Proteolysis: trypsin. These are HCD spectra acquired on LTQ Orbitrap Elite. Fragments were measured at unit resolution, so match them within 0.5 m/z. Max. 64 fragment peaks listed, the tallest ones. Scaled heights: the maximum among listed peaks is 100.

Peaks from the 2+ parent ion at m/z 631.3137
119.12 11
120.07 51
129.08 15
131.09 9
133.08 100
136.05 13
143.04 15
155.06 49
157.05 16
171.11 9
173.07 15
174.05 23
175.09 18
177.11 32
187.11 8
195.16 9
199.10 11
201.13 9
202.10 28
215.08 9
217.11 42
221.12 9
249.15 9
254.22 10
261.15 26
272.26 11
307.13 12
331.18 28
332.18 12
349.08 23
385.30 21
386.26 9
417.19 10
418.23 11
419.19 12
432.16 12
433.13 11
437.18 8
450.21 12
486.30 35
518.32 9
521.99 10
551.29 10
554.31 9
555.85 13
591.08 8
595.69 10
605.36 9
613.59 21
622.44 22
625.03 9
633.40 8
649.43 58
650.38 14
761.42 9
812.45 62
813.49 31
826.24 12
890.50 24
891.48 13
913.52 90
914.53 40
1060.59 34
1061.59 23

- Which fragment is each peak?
  385.30 [y3+ +PLR] | 486.30 [y4+ +T] | 649.43 [y5+ +Y] | 812.45 [y6+ +Y] | 913.52 [y7+ +T] | 1060.59 [y8+ +F] | 202.10 [b2+ +NS] | 349.08 [b3+ +F] | 450.21 [b4+ +T] | 157.05 [y1-H2O+] | 331.18 [b3-H2O+] | 432.16 [b4-H2O+] | 174.05 [a2+] | 622.44 [p-H2O++] | 120.07 [immonium F] | 136.05 [immonium Y] | 650.38 [y5+ 13C] | 813.49 [y6+ 13C] | 914.53 [y7+ 13C] | 1061.59 [y8+ 13C]

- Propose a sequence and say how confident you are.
  NSFTYYTPLR
Confidence in the match: secure

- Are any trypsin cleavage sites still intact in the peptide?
  Zero missed sites.

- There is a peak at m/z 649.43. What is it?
  m/z 649.43: y5+, the last 5 residues (YTPLR), charge 1+.

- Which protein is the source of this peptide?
  Methyl-accepting chemotaxis sensory transducer (Ccel_0287, B8I594, Ruminiclostridium cellulolyticum), residues 144 to 153.

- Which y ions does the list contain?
  y3, y4, y5, y6, y7 and y8.